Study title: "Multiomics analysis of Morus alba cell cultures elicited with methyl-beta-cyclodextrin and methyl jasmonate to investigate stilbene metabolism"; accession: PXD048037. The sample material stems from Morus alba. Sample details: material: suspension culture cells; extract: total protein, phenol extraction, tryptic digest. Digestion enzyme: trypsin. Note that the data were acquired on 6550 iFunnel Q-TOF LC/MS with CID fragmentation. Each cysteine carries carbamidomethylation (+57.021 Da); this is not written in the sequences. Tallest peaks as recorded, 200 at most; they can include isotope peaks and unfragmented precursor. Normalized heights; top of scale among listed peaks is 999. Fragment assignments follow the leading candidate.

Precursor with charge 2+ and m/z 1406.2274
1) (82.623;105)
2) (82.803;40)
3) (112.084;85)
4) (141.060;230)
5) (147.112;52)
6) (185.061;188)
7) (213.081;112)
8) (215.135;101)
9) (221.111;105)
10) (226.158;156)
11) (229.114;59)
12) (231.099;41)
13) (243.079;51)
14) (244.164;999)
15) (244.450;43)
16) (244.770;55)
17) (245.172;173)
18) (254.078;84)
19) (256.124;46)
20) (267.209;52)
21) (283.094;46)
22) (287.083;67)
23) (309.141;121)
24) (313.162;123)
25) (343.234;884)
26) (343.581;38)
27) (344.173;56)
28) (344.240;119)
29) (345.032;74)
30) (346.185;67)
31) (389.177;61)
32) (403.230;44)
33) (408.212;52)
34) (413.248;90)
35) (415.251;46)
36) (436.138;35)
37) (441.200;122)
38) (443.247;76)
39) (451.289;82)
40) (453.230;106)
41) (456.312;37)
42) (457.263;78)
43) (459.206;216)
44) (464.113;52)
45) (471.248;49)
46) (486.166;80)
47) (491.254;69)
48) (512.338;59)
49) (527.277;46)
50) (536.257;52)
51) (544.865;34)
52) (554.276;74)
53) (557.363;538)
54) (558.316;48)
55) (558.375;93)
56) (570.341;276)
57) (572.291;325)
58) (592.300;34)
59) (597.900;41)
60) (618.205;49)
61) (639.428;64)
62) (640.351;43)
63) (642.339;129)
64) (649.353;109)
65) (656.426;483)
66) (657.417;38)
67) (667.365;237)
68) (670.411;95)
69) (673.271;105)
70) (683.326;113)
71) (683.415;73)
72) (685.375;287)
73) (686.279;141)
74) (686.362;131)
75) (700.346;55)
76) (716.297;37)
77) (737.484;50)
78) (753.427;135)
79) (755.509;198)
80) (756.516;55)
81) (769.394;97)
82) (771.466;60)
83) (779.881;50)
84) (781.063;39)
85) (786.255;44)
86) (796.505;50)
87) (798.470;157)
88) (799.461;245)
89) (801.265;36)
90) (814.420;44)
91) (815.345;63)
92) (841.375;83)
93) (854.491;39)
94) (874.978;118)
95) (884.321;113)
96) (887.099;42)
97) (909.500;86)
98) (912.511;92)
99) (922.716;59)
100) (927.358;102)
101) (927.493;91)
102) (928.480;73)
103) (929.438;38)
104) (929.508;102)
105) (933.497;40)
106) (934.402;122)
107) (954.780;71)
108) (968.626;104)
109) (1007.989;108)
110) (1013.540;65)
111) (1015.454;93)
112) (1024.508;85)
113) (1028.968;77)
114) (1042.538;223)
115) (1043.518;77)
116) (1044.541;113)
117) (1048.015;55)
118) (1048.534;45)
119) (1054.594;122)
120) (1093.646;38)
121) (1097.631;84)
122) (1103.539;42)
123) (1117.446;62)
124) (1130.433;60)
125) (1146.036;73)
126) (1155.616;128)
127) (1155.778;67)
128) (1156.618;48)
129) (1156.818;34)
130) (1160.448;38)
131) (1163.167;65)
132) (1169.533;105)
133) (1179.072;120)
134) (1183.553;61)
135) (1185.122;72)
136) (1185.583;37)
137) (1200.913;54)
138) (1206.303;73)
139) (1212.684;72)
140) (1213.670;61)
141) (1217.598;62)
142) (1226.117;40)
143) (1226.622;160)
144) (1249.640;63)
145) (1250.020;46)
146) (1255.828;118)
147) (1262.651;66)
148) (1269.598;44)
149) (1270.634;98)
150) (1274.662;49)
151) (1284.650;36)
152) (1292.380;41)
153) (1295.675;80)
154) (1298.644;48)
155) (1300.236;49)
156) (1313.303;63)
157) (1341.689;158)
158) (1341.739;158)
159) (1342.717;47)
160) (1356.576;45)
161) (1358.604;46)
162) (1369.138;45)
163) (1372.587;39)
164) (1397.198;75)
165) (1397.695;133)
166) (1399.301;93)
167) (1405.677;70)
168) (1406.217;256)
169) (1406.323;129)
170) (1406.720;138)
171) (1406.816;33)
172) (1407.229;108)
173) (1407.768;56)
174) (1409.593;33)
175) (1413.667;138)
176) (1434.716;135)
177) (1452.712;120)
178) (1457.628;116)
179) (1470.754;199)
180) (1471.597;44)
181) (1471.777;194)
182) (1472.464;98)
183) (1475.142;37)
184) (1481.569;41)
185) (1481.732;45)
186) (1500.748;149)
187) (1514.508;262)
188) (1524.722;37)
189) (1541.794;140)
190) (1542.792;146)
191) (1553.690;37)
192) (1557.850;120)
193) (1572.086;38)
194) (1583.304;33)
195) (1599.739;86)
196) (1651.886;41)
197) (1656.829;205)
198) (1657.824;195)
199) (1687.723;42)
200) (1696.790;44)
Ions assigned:
147.112,y1
244.164,y2
343.234,y3
456.312,y4
557.363,y5
656.426,y6
755.509,y7
968.626,y9
1212.684,y11
1341.739,y12
1470.754,y13
1541.794,y14
1656.829,y15
1185.122,y21(2+)
229.114,b2
443.247,b4
572.291,b5
685.375,b6
798.470,b7
927.493,b8
1042.538,b9
1155.616,b10
1270.634,b11
1341.689,b12
1599.739,b14
737.484,y7-H2O
1226.622,y22-H2O(2+)
554.276,b5-H2O
667.365,b6-H2O
909.500,b8-H2O
1024.508,b9-H2O
1452.712,b13-H2O
1696.790,b15-H2O
415.251,a4
1397.198,precursor-H2O(2+)
1406.217,precursor(2+)
231.099,internal TE
457.263,internal ITEL
459.206,internal DITE
344.240,y3+i
756.516,y7+i
1156.618,b10+i
1397.695,precursor-H2O(2+)+i
1406.720,precursor(2+)+i
1407.229,precursor(2+)+2i
1542.792,y14+i
1657.824,y15+i
Interpretation: LDITELLEDLDAEEDENVVVTLVPK, 99%
PTMs: none
Formula: C123H203N27O47
Mass error: +2.8 ppm
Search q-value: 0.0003
Source protein: Polyphenol oxidase (L484_012131, W9RDC2)